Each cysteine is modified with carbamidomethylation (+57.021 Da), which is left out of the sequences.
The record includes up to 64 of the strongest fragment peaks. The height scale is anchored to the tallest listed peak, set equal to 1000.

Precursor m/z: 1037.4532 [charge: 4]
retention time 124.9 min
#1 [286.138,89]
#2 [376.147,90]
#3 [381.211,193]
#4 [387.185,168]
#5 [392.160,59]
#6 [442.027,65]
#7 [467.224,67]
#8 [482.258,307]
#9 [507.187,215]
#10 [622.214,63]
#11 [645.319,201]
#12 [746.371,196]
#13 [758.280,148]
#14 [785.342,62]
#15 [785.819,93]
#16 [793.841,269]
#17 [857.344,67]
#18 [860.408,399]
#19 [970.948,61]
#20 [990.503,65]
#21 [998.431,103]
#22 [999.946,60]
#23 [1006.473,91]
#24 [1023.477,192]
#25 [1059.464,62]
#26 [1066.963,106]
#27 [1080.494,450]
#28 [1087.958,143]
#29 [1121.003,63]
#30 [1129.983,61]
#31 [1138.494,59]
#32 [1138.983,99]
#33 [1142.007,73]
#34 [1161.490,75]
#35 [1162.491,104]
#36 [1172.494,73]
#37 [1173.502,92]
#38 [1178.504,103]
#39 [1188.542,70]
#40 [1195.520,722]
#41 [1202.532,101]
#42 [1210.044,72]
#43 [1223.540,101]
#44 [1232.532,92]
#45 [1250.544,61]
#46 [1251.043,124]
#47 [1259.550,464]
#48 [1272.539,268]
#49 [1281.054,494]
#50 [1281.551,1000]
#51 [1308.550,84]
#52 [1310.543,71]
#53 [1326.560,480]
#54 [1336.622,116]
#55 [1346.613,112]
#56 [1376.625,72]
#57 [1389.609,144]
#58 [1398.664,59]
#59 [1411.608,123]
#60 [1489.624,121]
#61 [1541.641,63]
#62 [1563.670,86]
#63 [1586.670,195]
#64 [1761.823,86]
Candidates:
* GDLTGGMTQHYAR(cit)SEVVHGGGNGYDPYMDGYNTYTFSK: very likely
Formula: C180H256N48O62S2
Calculated monoisotopic mass: 4145.7796 Da
Precursor error: +1.0 ppm
Matched intensity: 69%
Protein match: Desmoplakin b (LOC115591463, A0A671W225)
Location: 20-57
Protein's organism: Sparus aurata
Precursor neutral mass: 4145.784 Da
Residues the ladder does not order: G1-L3, G5-H10, S14-H18, G19-G23, F36-K38
Labelled peaks: 286.138 b(3)+, 376.147 YDP internal, 381.211 y(3)+, 387.185 b(4)+, 392.160 PYM internal, 482.258 y(4)+, 507.187 DPYM internal, 645.319 y(5)+, 746.371 y(6)+, 793.841 y(13)++, 860.408 y(7)+, 970.948 b(18)++, 998.431 b(10)+, 1023.477 y(8)+, 1080.494 y(9)+, 1142.007 b(23)++, 1161.490 b(11)+, 1162.491 b(11)+ iso1, 1178.504 y(10)-NH3+, 1195.520 y(10)+, 1223.540 b(24)++, 1232.532 b(12)+, 1272.539 b(25)-NH3++, 1281.054 b(25)++, 1281.551 b(25)++ iso1, 1308.550 y(11)-H2O+, 1326.560 y(11)+, 1389.609 b(13)+, 1489.624 y(12)+, 1586.670 y(13)+

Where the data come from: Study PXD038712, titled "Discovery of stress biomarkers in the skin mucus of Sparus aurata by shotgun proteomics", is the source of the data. Taxon: Sparus aurata. Peptides were generated by digestion with trypsin. Instrument = Q Exactive.